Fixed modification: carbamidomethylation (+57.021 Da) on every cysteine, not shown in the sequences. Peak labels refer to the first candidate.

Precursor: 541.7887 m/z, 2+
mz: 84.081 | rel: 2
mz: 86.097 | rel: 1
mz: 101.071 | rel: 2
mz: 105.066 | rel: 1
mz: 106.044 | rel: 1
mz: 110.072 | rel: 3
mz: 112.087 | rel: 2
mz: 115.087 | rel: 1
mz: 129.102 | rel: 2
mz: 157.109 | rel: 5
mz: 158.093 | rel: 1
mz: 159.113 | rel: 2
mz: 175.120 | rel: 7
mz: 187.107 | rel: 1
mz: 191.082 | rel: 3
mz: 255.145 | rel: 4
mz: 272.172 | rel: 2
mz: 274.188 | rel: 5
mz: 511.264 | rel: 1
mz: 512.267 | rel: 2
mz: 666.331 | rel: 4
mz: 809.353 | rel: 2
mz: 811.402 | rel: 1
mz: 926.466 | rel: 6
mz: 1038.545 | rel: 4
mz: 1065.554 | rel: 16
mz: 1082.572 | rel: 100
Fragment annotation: 175.120 y1 +R, 272.172 y2 +P, 926.466 y10, 811.402 b9, 157.109 y1-H2O, 158.093 y1-NH3, 255.145 y2-NH3, 1082.572 prec, 112.087 immonium R-NH3
Shortlist:
#1 RPAEAGAGTPR (prob. 90%)
Mods: none; Formula: C44H75N17O15; Monoisotopic mass: 1081.5629 Da; Mass error: -0.0 ppm; Explained intensity: 69%; Backbone bonds with an ion: 3 of 10; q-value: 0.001; Source protein: DoxX (SRIMR7_28500, A0ABY3Z731); Position in protein: 142-152; Species: Streptomyces rimosus; Precursor neutral mass: 1081.563 Da; Order taken from the database: P2-T9

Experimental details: The sample was obtained from Streptomyces rimosus subsp. rimosus. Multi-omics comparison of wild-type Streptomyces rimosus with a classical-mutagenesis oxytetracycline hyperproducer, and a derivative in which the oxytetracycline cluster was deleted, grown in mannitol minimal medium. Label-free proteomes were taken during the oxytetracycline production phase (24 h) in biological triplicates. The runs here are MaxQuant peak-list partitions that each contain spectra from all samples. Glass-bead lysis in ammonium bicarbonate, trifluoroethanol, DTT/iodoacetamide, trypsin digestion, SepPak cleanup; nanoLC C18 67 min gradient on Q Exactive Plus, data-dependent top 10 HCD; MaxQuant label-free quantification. The sample: material: cells. The peptides result from digestion with trypsin. Fragment peaks have been charge-reduced to 1+ wherever their charge could be determined.